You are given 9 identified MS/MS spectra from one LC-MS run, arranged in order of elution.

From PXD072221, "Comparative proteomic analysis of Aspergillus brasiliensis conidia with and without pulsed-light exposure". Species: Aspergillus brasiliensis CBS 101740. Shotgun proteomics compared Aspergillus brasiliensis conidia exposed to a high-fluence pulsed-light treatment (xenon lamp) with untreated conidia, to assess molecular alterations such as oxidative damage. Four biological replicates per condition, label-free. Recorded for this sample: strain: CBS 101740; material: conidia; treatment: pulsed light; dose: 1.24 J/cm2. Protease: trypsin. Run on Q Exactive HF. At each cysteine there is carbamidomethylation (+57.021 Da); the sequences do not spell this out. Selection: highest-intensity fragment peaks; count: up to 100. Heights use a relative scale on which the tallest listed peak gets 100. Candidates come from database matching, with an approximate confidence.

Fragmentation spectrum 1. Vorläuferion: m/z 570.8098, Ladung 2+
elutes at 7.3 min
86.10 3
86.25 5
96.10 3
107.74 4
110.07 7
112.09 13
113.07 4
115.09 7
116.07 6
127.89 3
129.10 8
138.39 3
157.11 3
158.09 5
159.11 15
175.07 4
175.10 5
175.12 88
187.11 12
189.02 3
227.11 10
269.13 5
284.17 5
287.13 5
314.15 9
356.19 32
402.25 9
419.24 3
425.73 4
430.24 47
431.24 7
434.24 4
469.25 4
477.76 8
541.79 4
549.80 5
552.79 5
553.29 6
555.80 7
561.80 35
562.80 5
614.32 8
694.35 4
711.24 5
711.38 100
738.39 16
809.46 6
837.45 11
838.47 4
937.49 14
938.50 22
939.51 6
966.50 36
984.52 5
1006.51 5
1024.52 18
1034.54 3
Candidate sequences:
1) VSSRPPNVER, 99%
Modifications: none
Formula: C47H81N17O16
Precursor mass error: +0.3 ppm
Bond coverage: 7 of 9
Source protein: Nephrocystin 3-like N-terminal domain-containing protein (ASPBRDRAFT_162737, A0A1L9U5M6)
Protein's organism: Aspergillus brasiliensis
Residues the ladder does not order: V1-S2, P6-N7
What each peak is:
711.38	y6
175.12	y1
430.24	b4
966.50	b9
561.80	precursor-H2O²⁺
356.19	y6²⁺
1024.52	y9-NH3
738.39	b7
159.11	a2
937.49	y8-NH3
112.09	imm. R-NH3
187.11	b2
837.45	b8
402.25	a4
477.76	y8²⁺
614.32	y5
809.46	a8
287.13	y2-NH3
158.09	y1-NH3
469.25	y8-NH3²⁺
694.35	y6-NH3
425.73	y7-NH3²⁺
434.24	y7²⁺
175.07	int. SS
157.11	y1-H2O
419.24	b8²⁺

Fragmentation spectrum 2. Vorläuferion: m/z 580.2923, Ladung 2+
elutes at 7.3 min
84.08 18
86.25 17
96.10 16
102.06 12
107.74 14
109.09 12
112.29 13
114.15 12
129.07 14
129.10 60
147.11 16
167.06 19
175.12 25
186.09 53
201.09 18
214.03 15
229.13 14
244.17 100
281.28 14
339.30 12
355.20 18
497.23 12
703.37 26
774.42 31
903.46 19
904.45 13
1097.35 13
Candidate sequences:
1) AGGAEAAMKEPK, 99%
Modifications: none
Formula: C48H82N14O17S
Precursor mass error: -0.2 ppm
Bond coverage: 7 of 11
Source protein: Catalase core domain-containing protein (ASPBRDRAFT_208500, A0A1L9UDN4)
Protein's organism: Aspergillus brasiliensis
Residues the ladder does not order: A1-G2, A7-E10
What each peak is:
244.17	y2
129.10	y1-H2O
186.09	b3
774.42	y7
703.37	y6
903.46	y8
201.09	int. AE
355.20	y3-H2O
84.08	imm. K-NH3
147.11	y1
129.07	b2
102.06	imm. E

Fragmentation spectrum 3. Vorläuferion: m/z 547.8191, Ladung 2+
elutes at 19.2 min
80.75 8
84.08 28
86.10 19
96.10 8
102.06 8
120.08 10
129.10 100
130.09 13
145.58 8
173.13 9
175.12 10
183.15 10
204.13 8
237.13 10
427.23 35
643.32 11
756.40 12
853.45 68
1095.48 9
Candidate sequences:
1) KLPLDQAGPR, 90%
Modifications: none
Formula: C48H83N15O14
Precursor mass error: -0.7 ppm
Bond coverage: 4 of 9
Source protein: GTP-binding protein ypt5 (ASPBRDRAFT_55883, A0A1L9UHQ0)
Protein's organism: Aspergillus brasiliensis
Residues the ladder does not order: K1-L2, D5-P9
What each peak is:
853.45	y8
427.23	y8²⁺
84.08	imm. K-NH3
86.10	imm. L/I
756.40	y7
643.32	y6
175.12	y1

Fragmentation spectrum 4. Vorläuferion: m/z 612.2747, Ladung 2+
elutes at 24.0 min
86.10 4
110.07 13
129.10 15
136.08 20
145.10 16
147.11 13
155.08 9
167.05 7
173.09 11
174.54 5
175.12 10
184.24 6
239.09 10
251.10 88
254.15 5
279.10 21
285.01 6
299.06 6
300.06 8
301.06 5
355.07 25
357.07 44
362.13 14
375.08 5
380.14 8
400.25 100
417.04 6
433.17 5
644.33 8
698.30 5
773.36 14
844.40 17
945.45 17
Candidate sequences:
1) DYTAEEDPGVK, 99%
Modifications: none
Formula: C52H78N12O22
Precursor mass error: -0.4 ppm
Bond coverage: 6 of 10
Source protein: Transaldolase (ASPBRDRAFT_175619, A0A1L9ULK4)
Protein's organism: Aspergillus brasiliensis
Residues the ladder does not order: D1-Y2, E6-D7, P8-V10
What each peak is:
400.25	y4
251.10	a2
279.10	b2
136.08	imm. Y
844.40	y8
945.45	y9
145.10	int. TA-CO
129.10	y1-H2O
773.36	y7
362.13	b3-H2O
147.11	y1
173.09	int. TA
155.08	int. PG
644.33	y6
380.14	b3
254.15	int. PGV
433.17	b4-H2O

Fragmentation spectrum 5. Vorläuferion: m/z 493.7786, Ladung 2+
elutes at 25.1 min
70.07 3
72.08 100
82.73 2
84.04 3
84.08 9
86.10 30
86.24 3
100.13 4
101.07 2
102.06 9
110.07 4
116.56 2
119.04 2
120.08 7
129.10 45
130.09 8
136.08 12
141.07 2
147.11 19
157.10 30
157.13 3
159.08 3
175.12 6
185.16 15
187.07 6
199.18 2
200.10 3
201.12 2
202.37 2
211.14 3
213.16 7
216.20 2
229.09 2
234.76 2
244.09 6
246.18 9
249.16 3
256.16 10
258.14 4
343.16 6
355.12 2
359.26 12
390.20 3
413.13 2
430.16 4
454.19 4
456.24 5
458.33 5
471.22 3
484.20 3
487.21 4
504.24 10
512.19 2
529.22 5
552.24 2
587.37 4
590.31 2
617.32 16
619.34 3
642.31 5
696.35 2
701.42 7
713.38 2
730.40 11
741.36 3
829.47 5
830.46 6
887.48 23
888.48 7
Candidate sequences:
1) VGENEVLVK, 99%
Modifications: none
Formula: C43H75N11O15
Precursor mass error: -1.8 ppm
Bond coverage: 8 of 8
Source protein: Enoyl reductase (ER) domain-containing protein (ASPBRDRAFT_126966, A0A1L9UHT2)
Protein's organism: Aspergillus brasiliensis
Residues the ladder does not order: none
What each peak is:
72.08	imm. V
129.10	a2
157.10	b2
86.10	imm. L/I
887.48	y8
147.11	y1
185.16	int. VL-CO
359.26	y3
84.08	imm. K-NH3
102.06	imm. E
246.18	y2
130.09	y1-NH3
701.42	y6
213.16	int. VL
830.46	y7
244.09	int. EN
187.07	int. GE
343.16	int. NEV
529.22	b5
456.24	int. NEVL
458.33	y4
258.14	a3
430.16	int. GENE
587.37	y5
84.04	imm. E-H2O
159.08	int. GE-CO
512.19	b5-NH3

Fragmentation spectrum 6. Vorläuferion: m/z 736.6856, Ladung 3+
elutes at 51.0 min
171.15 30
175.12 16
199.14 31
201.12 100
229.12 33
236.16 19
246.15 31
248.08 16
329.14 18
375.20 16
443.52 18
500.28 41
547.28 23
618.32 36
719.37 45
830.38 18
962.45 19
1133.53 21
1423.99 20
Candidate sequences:
1) DIEEFEKANGLDQTATAEAR, 90%
Modifications: none
Formula: C92H146N26O37
Precursor mass error: +0.3 ppm
Bond coverage: 8 of 19
Source protein: Uncharacterized protein (ASPBRDRAFT_193969, A0A1L9UUE7)
Protein's organism: Aspergillus brasiliensis
Residues the ladder does not order: D1-I2, E3-A8, N9-Q13, T16-A17
What each peak is:
201.12	a2
719.37	y7
618.32	y6
229.12	b2
246.15	y2
547.28	y5
962.45	b8
375.20	y3
175.12	y1

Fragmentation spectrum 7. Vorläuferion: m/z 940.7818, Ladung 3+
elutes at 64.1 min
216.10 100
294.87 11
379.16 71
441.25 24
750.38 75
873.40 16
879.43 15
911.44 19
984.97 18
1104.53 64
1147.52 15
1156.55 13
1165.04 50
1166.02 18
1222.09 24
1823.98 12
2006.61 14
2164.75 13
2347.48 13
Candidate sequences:
1) TNYISTTAFHDITGGHPQEPPDFFK, 90%
Modifications: none
Formula: C129H182N32O40
Precursor mass error: +1.6 ppm
Bond coverage: 9 of 24
Source protein: NmrA-like domain-containing protein (ASPBRDRAFT_208055, A0A1L9UF33)
Protein's organism: Aspergillus brasiliensis
Residues the ladder does not order: T1-N2, S5-A8, H10-H16, P17-Q18, P20-D22, F23-K25
What each peak is:
216.10	b2
750.38	y6
379.16	b3
1104.53	y9
1165.04	y21²⁺
441.25	y3
911.44	y16²⁺
984.97	y17²⁺
879.43	y7
1156.55	y21-NH3²⁺

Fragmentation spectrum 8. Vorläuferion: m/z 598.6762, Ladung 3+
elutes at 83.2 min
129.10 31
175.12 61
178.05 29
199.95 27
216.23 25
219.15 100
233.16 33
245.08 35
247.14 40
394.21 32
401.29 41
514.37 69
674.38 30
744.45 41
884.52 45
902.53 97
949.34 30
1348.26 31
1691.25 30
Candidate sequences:
1) FVFLGAGSIGTTEILLR, 90%
Modifications: none
Formula: C84H136N20O23
Precursor mass error: -1.1 ppm
Bond coverage: 7 of 16
Source protein: Cholesterol oxidase (ASPBRDRAFT_204420, A0A1L9URA2)
Protein's organism: Aspergillus brasiliensis
Residues the ladder does not order: F1-V2, L4-I9, G10-T11, T12-E13
What each peak is:
219.15	a2
902.53	y8
514.37	y4
175.12	y1
884.52	y8-H2O
744.45	y6
401.29	y3
247.14	b2
394.21	b3

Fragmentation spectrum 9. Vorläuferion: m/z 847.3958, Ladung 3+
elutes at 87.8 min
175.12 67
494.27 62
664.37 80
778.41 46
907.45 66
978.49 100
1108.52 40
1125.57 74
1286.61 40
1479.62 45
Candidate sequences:
1) NTTDVTTLFDFCFAENGLTAFR, 90%
Modifications: only the fixed ones
Formula: C113H166N28O37S
Precursor mass error: -1.3 ppm
Bond coverage: 8 of 21
Source protein: Phosphomannomutase (ASPBRDRAFT_56532, A0A1L9UGP3)
Protein's organism: Aspergillus brasiliensis
Residues the ladder does not order: N1-D10, F11-C12, G17-L18, T19-F21
What each peak is:
978.49	y9
664.37	y6
1125.57	y10
175.12	y1
907.45	y8
494.27	y4
778.41	y7
1108.52	b10